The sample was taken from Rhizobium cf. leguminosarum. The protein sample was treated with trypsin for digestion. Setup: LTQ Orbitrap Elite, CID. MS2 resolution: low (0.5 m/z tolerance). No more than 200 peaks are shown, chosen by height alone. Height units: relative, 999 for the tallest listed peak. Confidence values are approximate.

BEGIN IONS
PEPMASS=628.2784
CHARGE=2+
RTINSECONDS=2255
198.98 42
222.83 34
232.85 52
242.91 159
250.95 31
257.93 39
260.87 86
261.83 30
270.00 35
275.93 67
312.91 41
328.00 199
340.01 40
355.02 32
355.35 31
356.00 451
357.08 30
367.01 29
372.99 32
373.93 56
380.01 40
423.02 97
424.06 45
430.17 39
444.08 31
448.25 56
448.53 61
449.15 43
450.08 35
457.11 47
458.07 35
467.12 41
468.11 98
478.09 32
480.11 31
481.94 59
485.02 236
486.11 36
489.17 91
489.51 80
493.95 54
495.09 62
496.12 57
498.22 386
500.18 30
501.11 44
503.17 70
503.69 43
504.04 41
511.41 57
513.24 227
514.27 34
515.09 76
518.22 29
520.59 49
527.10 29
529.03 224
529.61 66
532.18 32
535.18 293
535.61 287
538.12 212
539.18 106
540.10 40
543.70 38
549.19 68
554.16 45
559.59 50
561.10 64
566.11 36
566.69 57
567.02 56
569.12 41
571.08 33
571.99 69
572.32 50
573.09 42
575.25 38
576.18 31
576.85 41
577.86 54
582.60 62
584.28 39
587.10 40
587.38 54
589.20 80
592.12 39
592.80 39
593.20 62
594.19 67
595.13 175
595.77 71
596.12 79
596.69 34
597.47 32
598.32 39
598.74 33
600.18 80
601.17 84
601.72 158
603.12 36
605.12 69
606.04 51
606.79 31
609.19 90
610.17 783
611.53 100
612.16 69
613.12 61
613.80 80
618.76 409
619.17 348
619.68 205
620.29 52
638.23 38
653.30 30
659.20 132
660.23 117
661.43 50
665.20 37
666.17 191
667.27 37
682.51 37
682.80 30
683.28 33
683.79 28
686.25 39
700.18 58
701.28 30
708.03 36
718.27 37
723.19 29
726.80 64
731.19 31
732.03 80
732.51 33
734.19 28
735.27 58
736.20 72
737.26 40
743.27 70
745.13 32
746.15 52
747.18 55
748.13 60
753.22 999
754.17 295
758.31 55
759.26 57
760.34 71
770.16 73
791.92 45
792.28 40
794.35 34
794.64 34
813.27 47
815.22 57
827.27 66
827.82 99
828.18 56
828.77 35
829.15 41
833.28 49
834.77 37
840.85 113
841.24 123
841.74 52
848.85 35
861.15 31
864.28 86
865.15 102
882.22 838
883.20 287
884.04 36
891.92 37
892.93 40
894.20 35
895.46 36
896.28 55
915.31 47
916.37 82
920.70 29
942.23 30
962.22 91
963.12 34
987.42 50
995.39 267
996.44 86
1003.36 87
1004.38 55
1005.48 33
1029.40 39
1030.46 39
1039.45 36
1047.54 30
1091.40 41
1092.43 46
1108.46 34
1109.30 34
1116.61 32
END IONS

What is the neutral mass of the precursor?
Computed: 1254.542 Da. Method: (m/z − 1.00728) × 2.

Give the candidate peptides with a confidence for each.
EMIESQDFEK [firm, 99%]

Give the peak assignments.
423.02 -> y3 | 538.12 -> y4 | 666.17 -> y5 | 753.22 -> y6 | 882.22 -> y7 | 995.39 -> y8 | 498.22 -> y8++ | 260.87 -> b2 | 503.17 -> b4 | 718.27 -> b6 | 833.28 -> b7 | 864.28 -> y7-H2O | 242.91 -> b2-H2O | 356.00 -> b3-H2O | 485.02 -> b4-H2O | 700.18 -> b6-H2O | 815.22 -> b7-H2O | 962.22 -> b8-H2O | 619.17 -> p-H2O++ | 357.08 -> b3-H2O 13C | 486.11 -> b4-H2O 13C | 667.27 -> y5 13C | 701.28 -> b6-H2O 13C | 754.17 -> y6 13C | 883.20 -> y7 13C | 963.12 -> b8-H2O 13C | 996.44 -> y8 13C

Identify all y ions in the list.
y3, y4, y5, y6, y7 and y8.

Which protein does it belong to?
S-DNA-T family DNA segregation ATPase FtsK/SpoIIIE (GGI64_005905, A0A7Z0E5B8, Rhizobium leguminosarum), residues 394 to 403 (other genes whose proteins hold it: 21).

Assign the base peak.
The ion observed at m/z 753.22 is y6. It represents the last 6 residues (SQDFEK), charge 1+.